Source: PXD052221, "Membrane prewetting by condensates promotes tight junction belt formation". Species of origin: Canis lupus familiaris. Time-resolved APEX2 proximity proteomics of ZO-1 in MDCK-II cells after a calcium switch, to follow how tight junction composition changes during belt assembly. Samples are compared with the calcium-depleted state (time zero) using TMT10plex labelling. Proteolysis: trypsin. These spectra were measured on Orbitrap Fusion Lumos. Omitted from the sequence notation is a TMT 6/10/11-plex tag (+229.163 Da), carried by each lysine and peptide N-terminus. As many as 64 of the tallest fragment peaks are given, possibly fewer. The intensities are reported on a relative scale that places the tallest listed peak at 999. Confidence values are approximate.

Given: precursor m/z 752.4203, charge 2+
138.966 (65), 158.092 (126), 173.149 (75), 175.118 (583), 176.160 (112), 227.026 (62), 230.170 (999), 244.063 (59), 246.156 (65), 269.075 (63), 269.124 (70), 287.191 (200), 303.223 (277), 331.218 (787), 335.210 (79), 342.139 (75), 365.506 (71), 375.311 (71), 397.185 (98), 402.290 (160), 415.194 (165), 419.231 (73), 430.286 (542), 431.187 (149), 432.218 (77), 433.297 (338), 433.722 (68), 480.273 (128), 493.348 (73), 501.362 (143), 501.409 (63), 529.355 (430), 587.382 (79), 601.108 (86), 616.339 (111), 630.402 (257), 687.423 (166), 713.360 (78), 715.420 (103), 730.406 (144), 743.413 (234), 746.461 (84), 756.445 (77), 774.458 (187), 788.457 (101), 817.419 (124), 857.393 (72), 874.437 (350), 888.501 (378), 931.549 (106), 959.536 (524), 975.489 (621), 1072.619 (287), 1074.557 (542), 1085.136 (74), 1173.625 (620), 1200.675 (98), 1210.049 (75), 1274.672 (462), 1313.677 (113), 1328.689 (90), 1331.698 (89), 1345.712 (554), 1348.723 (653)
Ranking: {"TVVTGSNALQER": "99%"}
Mass error: +0.3 ppm | Intensity explained: 65% | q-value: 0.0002 | Species: Canis lupus | Measured neutral mass: 1502.826 Da | Order taken from the database: none
Assignments:
158.092 y1-NH3
175.118 y1
230.170 tag ion
303.223 a1
331.218 b1
402.290 a2
415.194 y3-NH3
430.286 b2
432.218 y3
501.362 a3
529.355 b3
616.339 y5
630.402 b4
687.423 b5
713.360 y6-NH3
743.413 precursor-H2O^2
746.461 a6
756.445 b6-H2O
774.458 b6
817.419 y7
874.437 y8
888.501 b7
959.536 b8
975.489 y9
1072.619 b9
1074.557 y10
1173.625 y11
1200.675 b10